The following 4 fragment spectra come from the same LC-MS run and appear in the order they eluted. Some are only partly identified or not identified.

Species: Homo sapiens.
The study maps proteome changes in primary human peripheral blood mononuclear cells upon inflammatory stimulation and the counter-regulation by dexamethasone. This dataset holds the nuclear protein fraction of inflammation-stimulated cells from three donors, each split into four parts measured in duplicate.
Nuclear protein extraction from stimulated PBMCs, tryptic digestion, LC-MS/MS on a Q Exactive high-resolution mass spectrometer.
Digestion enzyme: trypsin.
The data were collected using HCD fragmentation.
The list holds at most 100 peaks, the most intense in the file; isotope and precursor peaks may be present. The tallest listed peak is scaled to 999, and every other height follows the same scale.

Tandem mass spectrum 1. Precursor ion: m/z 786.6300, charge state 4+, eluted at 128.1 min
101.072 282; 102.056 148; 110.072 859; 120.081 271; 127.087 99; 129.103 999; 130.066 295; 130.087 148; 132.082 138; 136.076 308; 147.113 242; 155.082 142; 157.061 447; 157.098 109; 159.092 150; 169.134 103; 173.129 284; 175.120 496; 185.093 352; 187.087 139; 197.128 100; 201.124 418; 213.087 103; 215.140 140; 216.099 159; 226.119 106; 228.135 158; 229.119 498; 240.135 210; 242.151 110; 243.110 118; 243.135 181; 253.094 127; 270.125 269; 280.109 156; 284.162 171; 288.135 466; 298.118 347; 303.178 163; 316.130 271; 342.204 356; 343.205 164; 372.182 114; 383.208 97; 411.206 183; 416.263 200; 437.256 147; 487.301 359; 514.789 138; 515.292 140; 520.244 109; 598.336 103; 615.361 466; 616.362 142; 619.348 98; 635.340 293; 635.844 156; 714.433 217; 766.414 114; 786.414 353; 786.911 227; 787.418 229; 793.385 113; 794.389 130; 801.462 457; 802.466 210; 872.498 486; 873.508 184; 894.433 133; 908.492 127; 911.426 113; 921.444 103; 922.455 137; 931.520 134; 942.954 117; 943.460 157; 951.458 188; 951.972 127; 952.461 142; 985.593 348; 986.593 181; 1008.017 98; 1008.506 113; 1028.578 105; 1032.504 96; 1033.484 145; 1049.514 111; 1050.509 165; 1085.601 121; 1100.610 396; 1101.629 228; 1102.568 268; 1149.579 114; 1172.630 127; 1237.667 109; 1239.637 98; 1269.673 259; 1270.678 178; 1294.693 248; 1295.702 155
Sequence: EWIEEKNQ[+0.9840]ALNTDNYGHDLASVQALQR, tentative, 50%; else EWIEEKN[+0.9840]QALNTDNYGHDLASVQALQR, doubtful, 25%; else EWIEEKNQALN[+0.9840]TDNYGHDLASVQALQR, doubtful, 15%
Peak identities for the first candidate: 101.072 = immonium Q, 102.056 = a1, 110.072 = immonium H, 136.076 = immonium Y, 159.092 = immonium W, 175.120 = y1, 288.135 = a2, 298.118 = b2-H2O, 303.178 = y2, 316.130 = b2, 411.206 = b3-H2O, 416.263 = y3, 487.301 = y4, 598.336 = y5-NH3, 615.361 = y5, 616.362 = y5 iso1, 714.433 = y6, 801.462 = y7, 802.466 = y7 iso1, 872.498 = y8, 873.508 = y8 iso1, 894.433 = y16++, 911.426 = b7-H2O, 942.954 = y17-NH3++, 943.460 = y25+++, 951.458 = y17++, 985.593 = y9, 986.593 = y9 iso1, 1008.017 = y18++, 1100.610 = y10, 1237.667 = y11, 1294.693 = y12, 1295.702 = y12 iso1

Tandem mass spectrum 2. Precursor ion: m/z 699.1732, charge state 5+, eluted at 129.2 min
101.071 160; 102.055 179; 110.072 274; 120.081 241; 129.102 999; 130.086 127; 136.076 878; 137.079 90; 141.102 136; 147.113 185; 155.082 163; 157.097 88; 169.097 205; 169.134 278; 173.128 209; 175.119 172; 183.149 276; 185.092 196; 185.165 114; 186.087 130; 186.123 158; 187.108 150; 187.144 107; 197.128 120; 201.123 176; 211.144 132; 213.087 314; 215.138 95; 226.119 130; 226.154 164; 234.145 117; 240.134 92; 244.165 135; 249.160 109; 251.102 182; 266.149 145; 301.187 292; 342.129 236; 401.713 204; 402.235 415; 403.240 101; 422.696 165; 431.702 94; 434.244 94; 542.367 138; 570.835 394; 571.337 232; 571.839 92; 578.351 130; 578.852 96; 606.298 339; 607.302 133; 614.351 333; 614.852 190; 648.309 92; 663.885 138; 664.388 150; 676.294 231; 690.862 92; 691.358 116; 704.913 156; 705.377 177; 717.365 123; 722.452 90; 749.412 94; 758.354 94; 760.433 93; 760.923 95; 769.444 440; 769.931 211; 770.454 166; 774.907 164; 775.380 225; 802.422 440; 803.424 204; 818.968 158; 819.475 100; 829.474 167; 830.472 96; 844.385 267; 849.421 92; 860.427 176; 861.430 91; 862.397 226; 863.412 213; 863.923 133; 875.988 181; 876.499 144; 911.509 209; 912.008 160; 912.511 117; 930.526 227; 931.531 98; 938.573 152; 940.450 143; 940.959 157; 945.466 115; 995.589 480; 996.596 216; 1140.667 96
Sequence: DYDPKASKPLPPAPAPDEYLVSPITGEKIPASK, fairly confident, 90%
Peak identities: 102.055 = immonium E, 129.102 = y1-H2O, 130.086 = y1-NH3, 136.076 = immonium Y, 137.079 = immonium Y iso1, 147.113 = y1, 234.145 = y2, 240.134 = APA internal, 249.160 = y5-H2O++, 251.102 = a2, 266.149 = PPA internal, 342.129 = PDE internal, 402.235 = y4, 403.240 = y4 iso1, 570.835 = y11++, 571.337 = y11++ iso1, 571.839 = y11++ iso2, 614.351 = y12++, 614.852 = y12++ iso1, 663.885 = y13++, 664.388 = y13++ iso1, 690.862 = b13++, 691.358 = b13++ iso1, 774.907 = b15++, 829.474 = y8, 830.472 = y8 iso1, 930.526 = y9, 931.531 = y9 iso1, 945.466 = b18++, 1140.667 = y11

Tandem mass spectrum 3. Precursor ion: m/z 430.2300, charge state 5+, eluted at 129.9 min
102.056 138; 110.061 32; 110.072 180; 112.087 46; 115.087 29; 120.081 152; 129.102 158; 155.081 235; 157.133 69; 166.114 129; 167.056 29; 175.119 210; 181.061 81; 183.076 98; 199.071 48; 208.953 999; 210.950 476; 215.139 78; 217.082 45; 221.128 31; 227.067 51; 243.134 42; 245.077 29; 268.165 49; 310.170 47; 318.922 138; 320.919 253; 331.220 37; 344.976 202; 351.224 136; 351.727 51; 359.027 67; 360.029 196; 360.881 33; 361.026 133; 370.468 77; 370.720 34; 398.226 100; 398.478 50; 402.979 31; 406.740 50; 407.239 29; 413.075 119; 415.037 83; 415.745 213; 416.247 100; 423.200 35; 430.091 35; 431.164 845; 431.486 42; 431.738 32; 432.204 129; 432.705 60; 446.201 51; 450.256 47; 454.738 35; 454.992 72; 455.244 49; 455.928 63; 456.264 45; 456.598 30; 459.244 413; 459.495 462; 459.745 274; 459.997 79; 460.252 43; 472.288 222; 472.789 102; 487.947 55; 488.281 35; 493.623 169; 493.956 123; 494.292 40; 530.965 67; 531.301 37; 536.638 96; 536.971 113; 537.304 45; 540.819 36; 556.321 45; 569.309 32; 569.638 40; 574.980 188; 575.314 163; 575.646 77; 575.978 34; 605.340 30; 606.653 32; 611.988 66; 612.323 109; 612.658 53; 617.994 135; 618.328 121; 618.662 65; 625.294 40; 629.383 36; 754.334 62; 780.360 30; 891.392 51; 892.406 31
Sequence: [-17.0265]-QAIEDELREHIEKLERR, confident, 99%
Peak identities: 102.056 = immonium E, 110.072 = immonium H, 112.087 = immonium R-NH3, 155.081 = a2, 166.114 = y2++, 175.119 = y1, 183.076 = b2, 268.165 = a3, 331.220 = y2, 351.224 = y5++, 351.727 = y5++ iso1, 360.881 = y8+++, 406.740 = y6-H2O++, 407.239 = y6-H2O++ iso1, 415.745 = y6++, 416.247 = y6++ iso1, 455.928 = y10+++, 456.264 = y10+++ iso1, 456.598 = y10+++ iso2, 472.288 = y7++, 472.789 = y7++ iso1, 493.623 = y11+++, 493.956 = y11+++ iso1, 494.292 = y11+++ iso2, 536.638 = y12+++, 536.971 = y12+++ iso1, 537.304 = y12+++ iso2, 540.819 = y8++, 556.321 = y4-NH3, 574.980 = y13+++, 575.314 = y13+++ iso1, 575.646 = y13+++ iso2, 575.978 = y13+++ iso3, 605.340 = y9++, 617.994 = y14+++, 618.328 = y14+++ iso1, 618.662 = y14+++ iso2

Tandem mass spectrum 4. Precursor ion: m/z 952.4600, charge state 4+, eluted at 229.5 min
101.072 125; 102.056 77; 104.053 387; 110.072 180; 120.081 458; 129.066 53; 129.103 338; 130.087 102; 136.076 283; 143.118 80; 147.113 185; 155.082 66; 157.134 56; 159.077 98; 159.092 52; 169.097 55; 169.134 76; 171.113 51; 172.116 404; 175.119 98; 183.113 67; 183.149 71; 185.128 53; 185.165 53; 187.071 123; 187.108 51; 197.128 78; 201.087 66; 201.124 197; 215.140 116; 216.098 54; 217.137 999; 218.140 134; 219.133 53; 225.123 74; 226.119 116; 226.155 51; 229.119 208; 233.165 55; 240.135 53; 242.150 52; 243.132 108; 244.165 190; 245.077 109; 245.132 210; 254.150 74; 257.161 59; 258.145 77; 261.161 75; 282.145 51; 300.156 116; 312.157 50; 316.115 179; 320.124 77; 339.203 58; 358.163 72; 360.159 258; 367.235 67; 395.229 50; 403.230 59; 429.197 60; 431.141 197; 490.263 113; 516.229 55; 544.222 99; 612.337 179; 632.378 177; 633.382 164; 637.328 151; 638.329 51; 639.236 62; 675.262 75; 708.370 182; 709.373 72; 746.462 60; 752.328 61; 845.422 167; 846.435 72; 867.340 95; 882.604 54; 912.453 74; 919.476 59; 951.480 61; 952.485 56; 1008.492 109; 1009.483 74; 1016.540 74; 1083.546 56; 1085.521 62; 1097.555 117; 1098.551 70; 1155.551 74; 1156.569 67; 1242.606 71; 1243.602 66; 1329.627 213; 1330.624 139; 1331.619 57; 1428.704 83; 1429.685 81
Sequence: MLDAEDIVNTARPDEKAIMTYVSSFYHAFSGAQK via the M+1 peak, leaning, 75%; else MLDAEDIVN[+0.9840]TARPDEKAIMTYVSSFYHAFSGAQK, doubtful, 10%
Peak identities for the first candidate: 101.072 = immonium Q, 102.056 = immonium E, 104.053 = immonium M, 110.072 = immonium H, 120.081 = immonium F, 129.066 = GA internal, 129.103 = y1-H2O, 130.087 = y1-NH3, 136.076 = immonium Y, 147.113 = y1, 157.134 = AI-CO internal, 159.077 = DA-CO internal, 169.097 = VS-H2O internal, 185.128 = AI internal, 187.071 = DA internal, 187.108 = VS internal, 201.087 = AE internal, 201.124 = LD-CO internal, 216.098 = NT internal, 217.137 = a2, 218.140 = a2 iso1, 229.119 = LD internal, 245.077 = ED internal, 245.132 = b2, 257.161 = y2-H2O, 258.145 = y2-NH3, 300.156 = LDA internal, 316.115 = DAE internal, 358.163 = EDI internal, 360.159 = b3, 403.230 = y4, 429.197 = LDAE internal, 431.141 = DAED internal, 490.263 = y5, 637.328 = y6, 638.329 = y6 iso1, 675.262 = b6, 708.370 = y7, 709.373 = y7 iso1, 845.422 = y8, 1008.492 = y9, 1155.551 = y10, 1242.606 = y11, 1243.602 = y11 iso1, 1329.627 = b12, 1330.624 = b12 iso1, 1331.619 = b12 iso2, 1428.704 = y13